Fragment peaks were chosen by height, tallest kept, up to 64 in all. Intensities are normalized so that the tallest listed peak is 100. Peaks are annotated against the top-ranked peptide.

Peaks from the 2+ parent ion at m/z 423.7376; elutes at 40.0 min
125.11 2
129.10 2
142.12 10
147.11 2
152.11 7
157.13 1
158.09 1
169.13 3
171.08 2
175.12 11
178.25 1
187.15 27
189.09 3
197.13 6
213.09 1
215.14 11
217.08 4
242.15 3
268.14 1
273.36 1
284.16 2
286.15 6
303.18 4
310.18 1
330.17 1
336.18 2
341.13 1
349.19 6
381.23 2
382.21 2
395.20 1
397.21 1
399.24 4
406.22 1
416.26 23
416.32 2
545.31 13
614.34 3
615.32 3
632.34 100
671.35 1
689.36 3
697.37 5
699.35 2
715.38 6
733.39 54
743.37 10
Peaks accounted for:
* 158.09 = y1-NH3
* 171.08 = int TS-H2O
* 175.12 = y1
* 187.15 = a2
* 189.09 = int TS
* 197.13 = b2-H2O
* 215.14 = b2
* 217.08 = int SE
* 242.15 = int LQ
* 284.16 = b3-H2O
* 286.15 = y2-NH3
* 303.18 = y2
* 330.17 = int SEL
* 399.24 = y3-NH3
* 416.26 = y3
* 545.31 = y4
* 632.34 = y5
* 715.38 = y6-H2O
* 733.39 = y6
Putative peptide: LTSELQR
Conf.: 0.99
Modifications: none
Theoretical neutral mass: 845.4607 Da
Share of listed intensity explained: 78%
Cleavages seen: 6 of 6
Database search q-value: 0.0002
Neutral mass: 845.461 Da
Order not shown by the fragments: none

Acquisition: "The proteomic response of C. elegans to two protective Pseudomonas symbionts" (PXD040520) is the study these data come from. Organism of origin: Caenorhabditis elegans. Sample conditions: material: whole body; genotype: wild type; treatment: Pseudomonas lurida MYb11; time: 12 h post L4 (young adult); medium: peptone-free medium plates. Peptides were produced with trypsin as the protease. Instrument: Orbitrap Fusion Lumos, HCD.